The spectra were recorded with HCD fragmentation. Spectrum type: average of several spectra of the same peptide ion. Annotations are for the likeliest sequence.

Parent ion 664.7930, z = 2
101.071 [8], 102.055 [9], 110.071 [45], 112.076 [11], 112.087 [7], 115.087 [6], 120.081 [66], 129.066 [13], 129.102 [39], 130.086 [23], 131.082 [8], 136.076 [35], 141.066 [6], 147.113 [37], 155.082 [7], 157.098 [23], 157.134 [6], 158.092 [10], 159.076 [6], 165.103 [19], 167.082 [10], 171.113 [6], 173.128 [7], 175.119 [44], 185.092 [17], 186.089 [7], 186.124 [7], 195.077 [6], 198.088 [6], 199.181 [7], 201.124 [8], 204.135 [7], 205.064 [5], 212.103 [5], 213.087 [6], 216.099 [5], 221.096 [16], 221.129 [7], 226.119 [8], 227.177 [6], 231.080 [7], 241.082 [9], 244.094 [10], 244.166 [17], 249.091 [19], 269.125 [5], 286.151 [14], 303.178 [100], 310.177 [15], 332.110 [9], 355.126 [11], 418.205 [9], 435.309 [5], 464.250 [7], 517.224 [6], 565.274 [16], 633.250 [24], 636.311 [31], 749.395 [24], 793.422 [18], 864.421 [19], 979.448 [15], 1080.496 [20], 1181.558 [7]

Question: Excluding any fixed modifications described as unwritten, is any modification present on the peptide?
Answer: Yes: oxidation on M1.

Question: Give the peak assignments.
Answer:
| m/z | ion |
|---|---|
| 101.07 | imm. Q |
| 112.09 | imm. R-NH3 |
| 120.08 | imm. F |
| 158.09 | y1-NH3 |
| 175.12 | y1 |
| 185.09 | b2-CH4SO |
| 216.10 | int DQ-CO |
| 221.10 | a2 |
| 231.08 | b2-H2O |
| 244.09 | int DQ |
| 249.09 | b2 |
| 286.15 | y2-NH3 |
| 303.18 | y2 |
| 332.11 | int TDD |
| 418.21 | y3 |
| 565.27 | y4 |
| 636.31 | y5 |
| 749.40 | y6 |
| 864.42 | y7 |
| 979.45 | y8 |
| 1080.50 | y9 |

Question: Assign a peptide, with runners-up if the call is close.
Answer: M(+15.99)TTDDLAFDQR
Estimated confidence: firm

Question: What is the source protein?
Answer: Adenosylmethionine-8-amino-7-oxononanoate aminotransferase (bioA, P12995), residues 1 to 11.